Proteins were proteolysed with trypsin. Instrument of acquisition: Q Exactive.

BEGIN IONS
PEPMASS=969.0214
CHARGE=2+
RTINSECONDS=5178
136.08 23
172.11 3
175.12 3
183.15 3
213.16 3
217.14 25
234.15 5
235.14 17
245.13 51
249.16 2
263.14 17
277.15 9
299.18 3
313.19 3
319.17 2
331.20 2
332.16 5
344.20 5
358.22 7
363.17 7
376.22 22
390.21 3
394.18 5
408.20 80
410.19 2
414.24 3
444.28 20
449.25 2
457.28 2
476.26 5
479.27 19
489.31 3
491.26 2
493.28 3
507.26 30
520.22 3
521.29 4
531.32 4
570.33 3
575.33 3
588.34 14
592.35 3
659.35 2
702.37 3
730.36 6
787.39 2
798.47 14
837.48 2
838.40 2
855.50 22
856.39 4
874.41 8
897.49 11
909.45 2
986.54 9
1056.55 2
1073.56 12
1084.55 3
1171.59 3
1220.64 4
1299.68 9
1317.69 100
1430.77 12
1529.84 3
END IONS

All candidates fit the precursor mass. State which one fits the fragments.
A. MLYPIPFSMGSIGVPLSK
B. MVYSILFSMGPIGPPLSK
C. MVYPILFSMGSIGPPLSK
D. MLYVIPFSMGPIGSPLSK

The answer is D, MLYVIPFSMGPIGSPLSK. The matched b and y ions number 5 for A, 3 for B, 8 for C and 16 for D.

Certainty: confident, 99%
Identified fragments: 136.08 (immonium Y) | 213.16 (int VI) | 217.14 (a2) | 234.15 (y2) | 235.14 (int YV-28) | 245.13 (b2) | 249.16 (int LY-28) | 263.14 (int YV) | 277.15 (int LY) | 332.16 (int PFS) | 358.22 (int IPF) | 376.22 (int LYV) | 408.20 (b3) | 444.28 (y4) | 457.28 (int VIPF) | 479.27 (a4) | 489.31 (int LYVI) | 507.26 (b4) | 520.22 (int PFSMG) | 531.32 (y5) | 570.33 (y6-18) | 588.34 (y6) | 659.35 (y13^2) | 798.47 (y8) | 837.48 (y9-18) | 855.50 (y9) | 986.54 (y10) | 1056.55 (y11-17) | 1073.56 (y11) | 1220.64 (y12) | 1299.68 (y13-18) | 1317.69 (y13) | 1430.77 (y14) | 1529.84 (y15)